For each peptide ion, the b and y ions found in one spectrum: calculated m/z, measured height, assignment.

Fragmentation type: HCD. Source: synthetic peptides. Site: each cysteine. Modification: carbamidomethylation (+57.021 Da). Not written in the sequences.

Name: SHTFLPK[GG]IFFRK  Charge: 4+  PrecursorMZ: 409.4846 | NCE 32
147.1128 4 y1
225.0982 37 b2
303.2139 3 y2
326.1459 34 b3
350.5467 6 y7+++
450.2823 12 y3
473.2143 32 b4
476.7900 9 y6++
525.3163 100 y7++
586.2984 7 b5
597.3508 28 y4
710.4348 42 y5
952.5727 14 y6

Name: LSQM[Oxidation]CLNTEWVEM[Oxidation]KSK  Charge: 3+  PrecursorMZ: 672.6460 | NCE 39
147.1128 55 y1
201.1234 43 b2
234.1448 73 y2
255.1412 5 y4++
329.1819 25 b3
362.2398 70 y3
462.2364 11 y7++
476.2173 25 b4
509.2752 66 y4
634.3030 5 y10++
636.2480 34 b5
638.3178 100 y5
737.3862 80 y6
749.3320 5 b6
863.3750 7 b7
923.4655 55 y7
1052.5081 11 y8
1153.5558 11 y9
1267.5988 11 y10
1380.6827 7 y11

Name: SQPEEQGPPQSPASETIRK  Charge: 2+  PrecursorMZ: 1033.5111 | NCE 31
216.0979 11 b2
303.2139 4 y2
442.1932 1 b4
517.3456 6 y4
571.2358 4 b5
646.3882 1 y5
655.8568 14 y12++
684.3675 3 y13++
699.2944 4 b6
733.4203 3 y6
748.3968 3 y14++
756.3159 6 b7
812.9181 6 y15++
901.5101 17 y8
925.9658 100 y17++
950.4214 3 b9
960.4583 1 b18++
988.5422 13 y9
1078.4800 1 b10
1213.6536 8 y11
1310.7063 20 y12
1367.7278 21 y13
1495.7864 4 y14

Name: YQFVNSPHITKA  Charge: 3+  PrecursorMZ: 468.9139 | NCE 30
218.1499 33 y2
285.1739 7 y5++
292.1292 99 b2
319.1976 37 y3
333.7003 15 y6++
377.2163 12 y7++
432.2816 18 y4
434.2378 39 y8++
439.1976 8 b3
483.7720 34 y9++
557.3062 47 y10++
569.3406 17 y5
666.3933 61 y6
753.4254 36 y7
867.4683 100 y8
966.5367 20 y9